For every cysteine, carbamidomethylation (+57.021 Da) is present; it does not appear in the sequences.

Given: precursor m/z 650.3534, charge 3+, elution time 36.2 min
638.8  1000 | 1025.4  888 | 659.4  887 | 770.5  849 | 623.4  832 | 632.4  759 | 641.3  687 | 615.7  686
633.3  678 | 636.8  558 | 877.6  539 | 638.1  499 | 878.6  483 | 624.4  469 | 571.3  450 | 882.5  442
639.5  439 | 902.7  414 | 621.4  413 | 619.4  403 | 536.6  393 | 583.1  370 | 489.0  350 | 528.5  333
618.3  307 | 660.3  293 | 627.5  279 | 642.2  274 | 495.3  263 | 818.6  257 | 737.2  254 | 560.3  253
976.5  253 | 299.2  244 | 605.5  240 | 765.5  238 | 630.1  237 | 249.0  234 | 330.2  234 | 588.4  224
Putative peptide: NAQMAEKTVVSMPSSKLK, fairly confident
Mods: none | Chemical formula: C82H145N23O27S2 | Calculated mass: 1948.0122 Da | Order taken from the database: N1-A2, M4-V9, S11-M12, P13-K18
Fragment matches: 330.2 y6^2 | 489.0 y9^2 | 659.4 y6 | 660.3 y6 iso1 | 818.6 y15^2 | 877.6 y8 | 882.5 y16^2 | 976.5 y9

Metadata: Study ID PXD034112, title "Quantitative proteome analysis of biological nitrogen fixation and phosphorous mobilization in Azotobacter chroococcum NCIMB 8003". Sample details: organism: Azotobacter chroococcum; strain: NCIMB 8003; material: cells. Digestion enzyme: trypsin. Instrument = Orbitrap Fusion; fragmentation = CID. Low-resolution MS/MS; allow 0.5 m/z on fragment masses.